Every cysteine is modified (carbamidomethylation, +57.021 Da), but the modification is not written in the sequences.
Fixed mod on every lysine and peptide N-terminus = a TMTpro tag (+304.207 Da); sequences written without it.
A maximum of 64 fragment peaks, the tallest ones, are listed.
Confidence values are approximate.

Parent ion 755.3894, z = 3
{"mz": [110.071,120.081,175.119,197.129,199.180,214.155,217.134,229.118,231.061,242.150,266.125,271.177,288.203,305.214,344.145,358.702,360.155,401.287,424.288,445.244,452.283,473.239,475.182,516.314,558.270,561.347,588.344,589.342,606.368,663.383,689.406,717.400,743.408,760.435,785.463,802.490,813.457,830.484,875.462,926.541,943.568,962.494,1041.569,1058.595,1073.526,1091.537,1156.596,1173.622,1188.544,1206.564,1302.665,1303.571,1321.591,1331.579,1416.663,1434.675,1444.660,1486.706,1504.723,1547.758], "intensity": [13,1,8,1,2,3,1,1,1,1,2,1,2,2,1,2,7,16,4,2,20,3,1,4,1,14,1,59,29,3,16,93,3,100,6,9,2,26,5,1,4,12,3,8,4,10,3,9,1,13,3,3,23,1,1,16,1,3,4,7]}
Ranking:
* FHQLLDDESDPFDILR (confidence 0.99)
PTMs: only the fixed ones
Elemental formula: C96[13C]7H155N23[15N]2O32
Precursor mass error: +0.8 ppm
Bond coverage: 15 of 15
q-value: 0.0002
From protein: Intracellular hyaluronan-binding protein 4 (Habp4, A1L1K8)
Protein positions: 28-43
Protein's organism: Rattus norvegicus
Precursor neutral mass: 2263.146 Da
Explained peaks:
760.44  y6
717.40  b3
589.34  b2
830.48  b4
1321.59  y11
452.28  b1
689.41  a3
1434.68  y12
401.29  y3
561.35  a2
110.07  H immonium
1206.56  y10
962.49  y8
1091.54  y9
802.49  a4
1173.62  b7
175.12  y1
1058.60  b6
360.16  internal DPF
1547.76  y13
875.46  y7
1073.53  y9-H2O
516.31  y4
1504.72  b10
943.57  b5
424.29  a1
743.41  y6-NH3
663.38  y5
1303.57  y11-H2O
473.24  y8-NH3 2+
1302.67  b8
1486.71  b10-H2O
1156.60  b7-NH3
214.16  internal QL-CO
1041.57  b6-NH3
813.46  b4-NH3
288.20  y2
266.13  internal HQ
305.21  tag ion
242.15  internal QL
1416.66  y12-H2O
1188.54  y10-H2O
475.18  internal DPFD
344.15  internal LDD
271.18  y2-NH3
120.08  F immonium
229.12  internal LD
231.06  internal DD
926.54  b5-NH3

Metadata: The biological source of the sample is Rattus norvegicus. The sample: material: hippocampus; time: aged (70 weeks old at start); tmt mix: ethanol gavage and water gavage rats; fraction: 1. The peptides come from proteins digested with trypsin. Measurements were performed with Q Exactive HF as the instrument.